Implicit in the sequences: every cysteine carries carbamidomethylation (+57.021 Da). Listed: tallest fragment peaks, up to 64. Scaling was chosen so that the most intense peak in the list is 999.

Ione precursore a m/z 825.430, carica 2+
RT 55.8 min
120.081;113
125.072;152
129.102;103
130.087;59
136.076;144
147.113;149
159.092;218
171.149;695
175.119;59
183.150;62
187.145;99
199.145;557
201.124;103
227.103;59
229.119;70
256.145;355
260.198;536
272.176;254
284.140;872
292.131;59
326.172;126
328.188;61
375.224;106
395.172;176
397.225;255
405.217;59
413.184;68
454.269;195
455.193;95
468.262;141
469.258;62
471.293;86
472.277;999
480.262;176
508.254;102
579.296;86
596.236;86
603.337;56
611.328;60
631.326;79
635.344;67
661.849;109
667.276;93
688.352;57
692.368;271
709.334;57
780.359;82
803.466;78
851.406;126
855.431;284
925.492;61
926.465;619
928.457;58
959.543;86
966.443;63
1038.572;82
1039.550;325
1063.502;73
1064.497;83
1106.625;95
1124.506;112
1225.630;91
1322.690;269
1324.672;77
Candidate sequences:
  VVEPWIAYGYPN[Deamidated]LK | secure, 99%
Mods: deamidation on N12
Formula: C81H116N16O21
Calculated mass: 1648.8501 Da
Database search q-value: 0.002
Source protein: 60S ribosomal protein L7 (FUG_LOCUS477604, A0A4E9EIP7)
Precursor neutral mass: 1648.845 Da
Residues whose order the peaks leave open: none
What each peak is: y1 147.113 | y2 260.198 | y3 375.224 | y4 472.277 | y5 635.344 | y6 692.368 | y7 855.431 | y8 926.465 | y9 1039.550 | y10 1225.630 | y11 1322.690 | y11++ 661.849 | b2 199.145 | b3 328.188 | b5 611.328 | y1-H2O 129.102 | y1-NH3 130.087 | y4-H2O 454.269 | a2 171.149 | int(VE-CO) 201.124 | int(EP) 227.103 | int(VE) 229.119 | int(PW-CO) 256.145 | int(PW) 284.140 | int(AYG) 292.131 | int(VEP) 326.172 | int(EPW-H2O) 395.172 | int(PWI) 397.225 | int(IAYG) 405.217 | int(EPW) 413.184 | int(AYGY) 455.193 | int(PWIA) 468.262 | int(PWIAY) 631.326 | int(PWIAYG) 688.352 | immonium Y 136.076 | immonium W 159.092

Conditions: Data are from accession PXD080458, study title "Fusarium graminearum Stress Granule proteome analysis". Sample species: Fusarium graminearum. Conditions of this sample: extract: stress granule-enriched fraction. The proteins had been digested by trypsin. Tandem mass spectra were obtained on Q Exactive.